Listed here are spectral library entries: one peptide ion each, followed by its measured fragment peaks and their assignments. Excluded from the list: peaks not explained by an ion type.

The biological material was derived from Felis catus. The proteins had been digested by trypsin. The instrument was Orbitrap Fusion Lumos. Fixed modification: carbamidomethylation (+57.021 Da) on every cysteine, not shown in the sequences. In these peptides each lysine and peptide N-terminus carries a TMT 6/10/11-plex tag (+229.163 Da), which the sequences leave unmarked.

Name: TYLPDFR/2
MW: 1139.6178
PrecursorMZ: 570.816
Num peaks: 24
120.080 6 immonium F
136.075 1 immonium Y
157.108 1 y1-18
158.092 3 y1-17
175.119 11 y1
213.086 2 PD internal
230.170 11 tag ion
303.223 3 a1
304.176 1 y2-18
305.160 7 y2-17
322.187 100 y2
331.217 8 b1
420.188 1 y3-17
466.284 2 a2
476.271 1 b2-18
494.281 21 b2
517.240 4 y4-17
534.267 2 y4
579.370 6 a3
607.364 28 b3
647.352 1 y5
801.430 2 b5-18
810.412 3 y6
819.443 55 b5
Estimated confidence: 0.99